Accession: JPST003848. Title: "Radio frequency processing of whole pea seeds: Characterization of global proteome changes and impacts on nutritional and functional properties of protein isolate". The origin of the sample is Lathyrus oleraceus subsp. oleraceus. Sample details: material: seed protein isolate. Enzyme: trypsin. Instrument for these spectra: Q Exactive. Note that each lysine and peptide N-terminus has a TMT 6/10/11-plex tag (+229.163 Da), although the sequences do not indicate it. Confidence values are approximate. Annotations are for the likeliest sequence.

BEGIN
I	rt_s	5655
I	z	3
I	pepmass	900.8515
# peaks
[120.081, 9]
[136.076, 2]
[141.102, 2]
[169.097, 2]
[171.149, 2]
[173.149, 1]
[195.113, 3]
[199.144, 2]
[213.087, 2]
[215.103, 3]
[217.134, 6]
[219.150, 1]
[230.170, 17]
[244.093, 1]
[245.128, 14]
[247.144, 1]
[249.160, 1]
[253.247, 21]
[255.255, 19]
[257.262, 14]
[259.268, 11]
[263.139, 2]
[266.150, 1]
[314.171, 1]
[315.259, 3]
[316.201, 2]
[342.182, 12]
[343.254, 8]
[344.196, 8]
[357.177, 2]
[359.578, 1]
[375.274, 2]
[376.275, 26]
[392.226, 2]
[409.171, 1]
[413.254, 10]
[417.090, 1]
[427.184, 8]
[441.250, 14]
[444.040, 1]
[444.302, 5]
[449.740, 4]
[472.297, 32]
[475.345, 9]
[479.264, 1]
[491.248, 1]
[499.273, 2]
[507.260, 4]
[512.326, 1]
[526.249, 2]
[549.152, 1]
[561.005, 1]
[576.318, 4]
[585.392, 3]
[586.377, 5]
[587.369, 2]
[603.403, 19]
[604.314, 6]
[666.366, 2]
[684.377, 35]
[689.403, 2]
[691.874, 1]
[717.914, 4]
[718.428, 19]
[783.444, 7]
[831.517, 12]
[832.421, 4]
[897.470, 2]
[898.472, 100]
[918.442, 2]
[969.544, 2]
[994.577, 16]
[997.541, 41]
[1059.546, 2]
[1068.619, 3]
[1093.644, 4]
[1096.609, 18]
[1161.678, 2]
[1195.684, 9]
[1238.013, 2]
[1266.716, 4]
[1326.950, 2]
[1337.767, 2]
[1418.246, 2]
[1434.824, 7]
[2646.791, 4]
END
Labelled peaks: 376.275: y1, 475.345: y2, 603.403: y3, 718.428: y4, 831.517: y5, 994.577: y6, 1093.644: y7, 1337.767: y9, 1434.824: y10, 717.914: y10^2, 343.254: b1, 472.297: b2, 684.377: b4, 783.444: b5, 898.472: b6, 997.541: b7, 1096.609: b8, 1195.684: b9, 1266.716: b10, 585.392: y3-18, 586.377: y3-17, 666.366: b4-18, 315.259: a1, 444.302: a2, 969.544: a7, 1068.619: a8, 141.102: AP-28 internal, 169.097: AP internal, 171.149: VV-28 internal, 195.113: PP internal, 199.144: VV internal, 213.087: PD internal, 215.103: DV internal, 217.134: PF-28 internal, 219.150: FV-28 internal, 244.093: DQ internal, 245.128: PF internal, 247.144: FV internal, 263.139: VY internal, 266.150: APP internal, 314.171: VDV internal, 342.182: PPF internal, 344.196: PFV internal, 357.177: IDQ internal, 427.184: PDVD internal, 441.250: PPFV internal, 491.248: VYID internal, 507.260: PFVY internal, 526.249: PDVDV internal, 604.314: PPFVY internal, 120.081: imm. F, 136.076: imm. Y, 230.170: whole tag
Rank 1: LEPDVDVVVAPPFVYIDQVK [near certain]
Modified residues: only the fixed ones; Molecular formula: C122[13C]8H204N24[15N]2O35; Monoisotopic mass: 2699.5192 Da; Precursor error: +5.0 ppm; Share of listed intensity explained: 80%; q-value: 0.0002; Taxon: Pisum sativum; Order not shown by the fragments: P3-D4, P12-F13